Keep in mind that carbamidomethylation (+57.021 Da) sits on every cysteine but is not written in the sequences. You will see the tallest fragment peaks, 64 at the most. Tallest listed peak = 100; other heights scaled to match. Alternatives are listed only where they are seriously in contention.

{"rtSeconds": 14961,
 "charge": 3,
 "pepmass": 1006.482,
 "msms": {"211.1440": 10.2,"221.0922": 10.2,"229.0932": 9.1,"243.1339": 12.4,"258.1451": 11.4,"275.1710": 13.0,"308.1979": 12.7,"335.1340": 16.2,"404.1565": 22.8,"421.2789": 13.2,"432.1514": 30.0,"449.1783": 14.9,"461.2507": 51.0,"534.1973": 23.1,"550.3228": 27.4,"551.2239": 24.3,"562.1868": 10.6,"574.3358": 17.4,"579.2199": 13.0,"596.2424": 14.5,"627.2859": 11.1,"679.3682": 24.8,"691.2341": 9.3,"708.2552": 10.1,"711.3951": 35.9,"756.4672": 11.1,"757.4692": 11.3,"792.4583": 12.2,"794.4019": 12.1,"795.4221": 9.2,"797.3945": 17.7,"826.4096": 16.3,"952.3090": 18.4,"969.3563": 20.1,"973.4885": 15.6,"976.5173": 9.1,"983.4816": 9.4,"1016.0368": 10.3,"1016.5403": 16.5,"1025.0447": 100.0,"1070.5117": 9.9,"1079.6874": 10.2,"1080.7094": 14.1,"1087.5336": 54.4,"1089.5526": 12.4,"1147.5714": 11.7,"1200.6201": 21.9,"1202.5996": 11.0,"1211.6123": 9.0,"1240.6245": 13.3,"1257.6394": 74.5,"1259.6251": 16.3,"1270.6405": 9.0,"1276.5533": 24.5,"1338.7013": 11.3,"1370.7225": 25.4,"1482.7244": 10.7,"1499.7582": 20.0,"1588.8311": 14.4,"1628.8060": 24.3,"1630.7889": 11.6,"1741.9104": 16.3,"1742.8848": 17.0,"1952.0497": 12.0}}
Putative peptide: YGNNFEDEPPLLEELGINFDHIWQK (near certain)
Formula: C139H197N33O43
Calculated monoisotopic mass: 3016.4243 Da
Cleavages seen: 18 of 24
Source protein: Protein YIPF5 (YIPF5, Q969M3)
Fragment assignments: y17^2 = 1025.0447 | y10 = 1257.6394 | y8 = 1087.5336 | y3 = 461.2507 | y5 = 711.3951 | b4-NH3 = 432.1514 | int PPLLE = 550.3228 | y11 = 1370.7225 | int PPLLEE = 679.3682 | b11 = 1276.5533 | y13 = 1628.8060 | y9 = 1200.6201 | b8 = 969.3563 | y12 = 1499.7582 | y4 = 574.3358 | y17-NH3^2 = 1016.5403 | y14 = 1741.9104 | b3 = 335.1340 | y7 = 973.4885 | b4 = 449.1783 | b5 = 596.2424 | y10-NH3 = 1240.6245 | int PPLL = 421.2789 | y2 = 275.1710 | b5-NH3 = 579.2199 | int PPL = 308.1979 | int LE = 243.1339 | y16 = 1952.0497 | y2-NH3 = 258.1451 | y20-H2O^2 = 1202.5996 | y12-NH3 = 1482.7244 | y17-H2O^2 = 1016.0368 | int PL = 211.1440 | b2 = 221.0922 | b6-NH3 = 708.2552 | y8-NH3 = 1070.5117 | y16^2 = 976.5173 | int NN = 229.0932 | y20^2 = 1211.6123

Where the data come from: Organism of origin: Homo sapiens. The sample: strain: OVISE; material: cultured cells; genotype: ARID1A mutant with tet-inducible wild-type ARID1A; treatment: vehicle (DMSO); time: 96 h; medium: RPMI 1640 with 10% fetal calf serum. Ions fragmented via HCD.